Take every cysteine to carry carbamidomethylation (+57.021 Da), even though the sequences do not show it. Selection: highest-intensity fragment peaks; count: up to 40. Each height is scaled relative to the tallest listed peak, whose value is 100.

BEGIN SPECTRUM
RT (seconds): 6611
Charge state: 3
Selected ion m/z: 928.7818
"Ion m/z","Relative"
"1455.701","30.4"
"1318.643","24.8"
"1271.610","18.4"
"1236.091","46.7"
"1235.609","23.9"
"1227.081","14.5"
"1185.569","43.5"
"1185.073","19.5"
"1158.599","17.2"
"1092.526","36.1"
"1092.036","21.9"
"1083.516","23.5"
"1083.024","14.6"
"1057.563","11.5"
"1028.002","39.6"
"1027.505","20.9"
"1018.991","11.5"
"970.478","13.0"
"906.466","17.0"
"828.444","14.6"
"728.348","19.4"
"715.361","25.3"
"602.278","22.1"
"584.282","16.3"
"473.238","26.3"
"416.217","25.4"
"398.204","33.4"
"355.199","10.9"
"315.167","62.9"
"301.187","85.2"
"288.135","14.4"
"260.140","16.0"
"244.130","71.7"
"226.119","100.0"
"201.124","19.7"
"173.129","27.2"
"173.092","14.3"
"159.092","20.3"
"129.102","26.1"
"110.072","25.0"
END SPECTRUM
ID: (+43.01)-SLATWENENKIHCTQTLLEGDGPK (90%)
PTMs: carbamylation on the N-terminus; Elemental formula: C118H186N34O42S; Error: +1.8 ppm; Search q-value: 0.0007; Protein match: Cellular retinoic acid-binding protein 1 (CRABP1, P29762); Protein's organism: Homo sapiens; Precursor neutral mass: 2783.324 Da
Peak identities: imm(H) (110.072), y1-H2O (129.102), imm(W) (159.092), internal-AT (173.092), b2-H2O (226.119), b2 (244.130), internal-TW-CO (260.140), internal-TW (288.135), y3 (301.187), b3 (315.167), b4-H2O (398.204), b4 (416.217), y5 (473.238), b5-H2O (584.282), y6 (602.278), y7 (715.361), y13++ (728.348), y8 (828.444), y17++ (970.478), y18-NH3++ (1018.991), y18++ (1027.505), y18++ 13C (1028.002), y10 (1057.563), b18-H2O++ (1083.024), b18-NH3++ (1083.516), b18++ (1092.036), y11 (1158.599), b20++ (1185.073), b20++ 13C (1185.569), y21-NH3++ (1227.081), y21++ (1235.609), y12 (1318.643), y13 (1455.701)

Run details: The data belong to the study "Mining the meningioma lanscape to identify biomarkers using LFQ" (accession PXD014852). Origin (species): Homo sapiens. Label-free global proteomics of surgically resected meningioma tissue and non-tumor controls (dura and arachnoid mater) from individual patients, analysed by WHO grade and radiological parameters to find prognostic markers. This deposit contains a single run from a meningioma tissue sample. Recorded for this sample: material: brain tumor tissue; clinical group: meningioma. For digestion, trypsin was used. These are HCD spectra acquired on Q Exactive.